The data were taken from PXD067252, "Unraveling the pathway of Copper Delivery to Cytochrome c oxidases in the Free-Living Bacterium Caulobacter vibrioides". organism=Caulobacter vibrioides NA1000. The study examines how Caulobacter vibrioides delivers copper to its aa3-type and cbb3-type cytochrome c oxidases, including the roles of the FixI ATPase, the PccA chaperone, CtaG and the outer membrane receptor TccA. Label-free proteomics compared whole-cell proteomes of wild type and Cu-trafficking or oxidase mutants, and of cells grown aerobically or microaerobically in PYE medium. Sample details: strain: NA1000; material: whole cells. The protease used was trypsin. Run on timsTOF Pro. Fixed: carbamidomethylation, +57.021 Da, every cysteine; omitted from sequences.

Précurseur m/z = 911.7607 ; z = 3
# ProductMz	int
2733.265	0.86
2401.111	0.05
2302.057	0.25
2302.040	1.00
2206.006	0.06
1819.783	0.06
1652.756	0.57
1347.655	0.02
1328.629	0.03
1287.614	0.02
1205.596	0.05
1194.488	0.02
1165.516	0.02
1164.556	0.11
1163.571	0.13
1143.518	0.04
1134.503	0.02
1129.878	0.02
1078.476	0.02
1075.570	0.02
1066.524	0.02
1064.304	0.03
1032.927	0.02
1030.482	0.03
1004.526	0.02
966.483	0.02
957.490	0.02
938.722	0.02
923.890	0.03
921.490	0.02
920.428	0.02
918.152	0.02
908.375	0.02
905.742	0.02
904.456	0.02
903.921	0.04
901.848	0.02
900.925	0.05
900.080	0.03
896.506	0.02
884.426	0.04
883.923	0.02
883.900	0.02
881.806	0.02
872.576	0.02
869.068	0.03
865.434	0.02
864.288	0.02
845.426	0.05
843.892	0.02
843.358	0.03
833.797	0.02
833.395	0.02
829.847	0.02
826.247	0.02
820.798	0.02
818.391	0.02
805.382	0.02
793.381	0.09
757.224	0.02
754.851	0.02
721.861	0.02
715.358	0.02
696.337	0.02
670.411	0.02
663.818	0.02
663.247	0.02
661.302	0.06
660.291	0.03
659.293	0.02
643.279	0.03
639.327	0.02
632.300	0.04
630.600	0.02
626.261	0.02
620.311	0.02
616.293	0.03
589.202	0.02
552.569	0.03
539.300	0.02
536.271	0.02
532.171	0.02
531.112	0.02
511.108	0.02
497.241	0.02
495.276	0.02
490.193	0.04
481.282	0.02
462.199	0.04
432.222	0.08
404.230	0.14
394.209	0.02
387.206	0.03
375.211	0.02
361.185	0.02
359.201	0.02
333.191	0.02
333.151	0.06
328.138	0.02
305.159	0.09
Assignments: y10 1075.57; y12 2+ +SD 639.33; y16 1819.78; y22 2302.04; y23 +V 2401.11; y25 3+ +GF 869.07; b4 333.15; b5 +V 432.22; b17 2+ 829.85; b21 2+ 1032.93; y4-H2O 481.28; y9-NH3 921.49; b9-H2O 696.34; a4 305.16; a5 404.23; precursor-H2O 3+ 905.74; precursor 2733.27; GGFV internal 361.19
Potential peptides:
  AGGFVPGGASLHNCMSDHGPDVASHKK (prob. 60%)
Measured neutral mass: 2732.260 Da